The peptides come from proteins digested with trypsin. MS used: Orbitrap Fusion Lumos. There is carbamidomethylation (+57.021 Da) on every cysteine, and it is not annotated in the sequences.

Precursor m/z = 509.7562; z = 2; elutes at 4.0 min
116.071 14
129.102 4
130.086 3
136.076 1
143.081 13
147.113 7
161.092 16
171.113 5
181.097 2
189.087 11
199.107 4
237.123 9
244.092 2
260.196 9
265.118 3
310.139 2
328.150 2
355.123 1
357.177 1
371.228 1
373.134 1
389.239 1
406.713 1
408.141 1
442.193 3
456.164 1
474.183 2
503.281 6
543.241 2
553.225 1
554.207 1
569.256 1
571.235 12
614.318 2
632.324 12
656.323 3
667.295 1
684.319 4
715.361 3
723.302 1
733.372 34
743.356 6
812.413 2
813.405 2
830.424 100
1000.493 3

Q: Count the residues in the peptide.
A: The peptide is 9 residues long.

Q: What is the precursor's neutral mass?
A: The expression (m/z − 1.00728) × 2 evaluates to 1017.498 Da.

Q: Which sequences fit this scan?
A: STPTENELK
Probability: 0.99

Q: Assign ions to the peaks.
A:
y1-H2O 129.102
y1-NH3 130.086
y1 147.113
a2 161.092
internal TP-CO 171.113
internal TP-H2O 181.097
b2 189.087
internal TP 199.107
internal EN 244.092
y2 260.196
internal PTE-H2O 310.139
internal PTE 328.150
internal ENE-H2O 355.123
internal NEL 357.177
y3-H2O 371.228
internal ENE 373.134
y3 389.239
y7-H2O(2+) 406.713
internal PTEN 442.193
internal TENE 474.183
y4 503.281
internal PTENE 571.235
y5-H2O 614.318
y5 632.324
internal PTENEL 684.319
y6-H2O 715.361
y6 733.372
y7-H2O 812.413
y7-NH3 813.405
y7 830.424

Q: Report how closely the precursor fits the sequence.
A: The calculated value is m/z 509.7562, and the resulting error is 0.0 ppm.

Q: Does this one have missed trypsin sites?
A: None were missed.